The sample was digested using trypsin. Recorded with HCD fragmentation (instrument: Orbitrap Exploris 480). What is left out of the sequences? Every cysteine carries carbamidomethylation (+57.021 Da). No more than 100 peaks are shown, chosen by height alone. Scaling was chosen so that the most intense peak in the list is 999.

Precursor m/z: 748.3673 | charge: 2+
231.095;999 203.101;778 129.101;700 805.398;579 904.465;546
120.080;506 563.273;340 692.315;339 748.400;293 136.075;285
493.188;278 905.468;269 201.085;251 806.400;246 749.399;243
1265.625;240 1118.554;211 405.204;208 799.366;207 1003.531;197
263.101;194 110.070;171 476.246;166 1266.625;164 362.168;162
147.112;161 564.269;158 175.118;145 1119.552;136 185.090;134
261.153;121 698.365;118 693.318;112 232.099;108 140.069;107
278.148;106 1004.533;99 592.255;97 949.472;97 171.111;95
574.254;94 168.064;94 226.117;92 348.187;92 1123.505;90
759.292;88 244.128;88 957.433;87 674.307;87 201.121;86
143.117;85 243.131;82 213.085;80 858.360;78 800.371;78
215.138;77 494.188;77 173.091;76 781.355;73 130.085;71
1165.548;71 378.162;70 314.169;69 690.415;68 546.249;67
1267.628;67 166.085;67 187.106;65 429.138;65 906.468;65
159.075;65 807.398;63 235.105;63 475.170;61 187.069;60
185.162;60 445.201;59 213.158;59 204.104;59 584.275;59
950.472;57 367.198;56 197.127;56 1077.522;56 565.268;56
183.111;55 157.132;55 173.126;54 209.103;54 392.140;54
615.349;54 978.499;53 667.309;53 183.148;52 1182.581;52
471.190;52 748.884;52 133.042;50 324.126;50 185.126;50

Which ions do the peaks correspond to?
[(231.095, "b_2"), (203.101, "a_2"), (129.101, "y_1-H2O"), (805.398, "y_8"), (904.465, "y_9"), (120.080, "imm(F)"), (563.273, "y_6"), (692.315, "y_7"), (493.188, "b_4"), (905.468, "y_9 iso1"), (806.400, "y_8 iso1"), (1265.625, "y_12"), (1118.554, "y_11"), (405.204, "y_4"), (1003.531, "y_10"), (263.101, "FD internal"), (476.246, "y_5"), (1266.625, "y_12 iso1"), (362.168, "FDV internal"), (147.112, "y_1"), (1119.552, "y_11 iso1"), (261.153, "y_2"), (693.318, "y_7 iso1"), (232.099, "b_2 iso1"), (1004.533, "y_10 iso1"), (592.255, "b_5"), (348.187, "y_3"), (244.128, "y_2-NH3"), (674.307, "y_7-H2O"), (243.131, "LE internal"), (213.085, "b_2-H2O"), (215.138, "LE-CO internal"), (494.188, "b_4 iso1"), (130.085, "y_1-NH3"), (378.162, "b_3"), (314.169, "DVV internal"), (546.249, "y_6-NH3"), (1267.628, "y_12 iso2"), (906.468, "y_9 iso2"), (159.075, "SA internal"), (807.398, "y_8 iso2"), (235.105, "FD-CO internal"), (185.162, "VL-CO internal"), (213.158, "VL internal"), (204.104, "a_2 iso1"), (392.140, "EFD internal")]

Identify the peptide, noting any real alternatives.
TEFDVVLESAGSNK, very strong, 99%

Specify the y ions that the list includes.
y1, y2, y3, y4, y5, y6, y7, y8, y9, y10, y11 and y12.

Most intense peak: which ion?
At m/z 231.095: b_2, corresponding to the first 2 residues (TE), charge 1+.